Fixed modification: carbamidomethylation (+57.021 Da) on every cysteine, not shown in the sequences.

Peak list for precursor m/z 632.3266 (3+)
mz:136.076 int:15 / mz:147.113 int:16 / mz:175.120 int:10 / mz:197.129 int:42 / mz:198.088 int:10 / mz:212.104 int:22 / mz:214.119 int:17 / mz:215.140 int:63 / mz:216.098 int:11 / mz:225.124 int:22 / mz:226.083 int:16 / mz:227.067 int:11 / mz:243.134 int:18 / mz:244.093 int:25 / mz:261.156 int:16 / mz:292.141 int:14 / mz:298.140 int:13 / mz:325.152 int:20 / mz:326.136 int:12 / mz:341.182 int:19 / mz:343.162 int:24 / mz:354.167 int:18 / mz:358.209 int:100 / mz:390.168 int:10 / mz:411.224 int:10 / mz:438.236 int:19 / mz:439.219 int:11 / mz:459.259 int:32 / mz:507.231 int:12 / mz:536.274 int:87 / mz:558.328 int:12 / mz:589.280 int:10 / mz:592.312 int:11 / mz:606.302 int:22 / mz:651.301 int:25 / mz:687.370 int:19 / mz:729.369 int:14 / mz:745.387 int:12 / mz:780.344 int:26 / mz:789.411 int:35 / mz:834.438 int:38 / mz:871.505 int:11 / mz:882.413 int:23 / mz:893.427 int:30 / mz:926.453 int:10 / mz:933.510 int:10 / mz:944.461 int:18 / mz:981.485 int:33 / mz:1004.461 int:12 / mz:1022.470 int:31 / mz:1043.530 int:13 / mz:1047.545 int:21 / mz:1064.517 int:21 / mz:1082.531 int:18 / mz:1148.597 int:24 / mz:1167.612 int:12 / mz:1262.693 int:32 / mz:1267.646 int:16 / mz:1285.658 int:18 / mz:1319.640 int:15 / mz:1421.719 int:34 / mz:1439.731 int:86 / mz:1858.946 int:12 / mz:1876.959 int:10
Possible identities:
1) QDVIPGHTNVFEVTPNK (prob. 99%)
Formula: C84H131N23O27
Calculated mass: 1893.9585 Da
Matched intensity: 59%
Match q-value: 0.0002
Measured neutral mass: 1893.958 Da
Order not fixed by the main ion series: Q1-D2, P5-G6
Assignments: 358.209 [y3], 536.274 [b5-NH3], 1439.731 [y13], 834.438 [y7], 1421.719 [y13-H2O], 459.259 [y4], 244.093 [b2], 343.162 [b3], 1148.597 [y10], 606.302 [int. PGHTNV], 212.104 [int. PN], 1047.545 [y9], 325.152 [b3-H2O], 438.236 [b4-H2O], 687.370 [y6], 341.182 [y3-NH3], 1285.658 [y11], 944.461 [b9-H2O], 214.119 [int. NV], 226.083 [b2-H2O], 1267.646 [y11-H2O], 261.156 [y2], 147.113 [y1], 1319.640 [b12-H2O], 292.141 [int. PGH], 729.369 [b7-H2O], 1043.530 [b10-H2O], 326.136 [b3-NH3], 507.231 [int. PGHTN], 558.328 [y5], 439.219 [b4-NH3], 592.312 [b6-H2O], 227.067 [b2-NH3], 216.098 [a2], 933.510 [y8]

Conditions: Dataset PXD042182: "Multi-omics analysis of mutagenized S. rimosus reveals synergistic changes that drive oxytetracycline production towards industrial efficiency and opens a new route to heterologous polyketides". Organism(s): Streptomyces rimosus subsp. rimosus. Sample details: material: cells. The sample was digested using trypsin. Tandem mass spectra were obtained on Q Exactive HF. Fragment m/z values are singly charged equivalents where a charge could be assigned, and as recorded otherwise.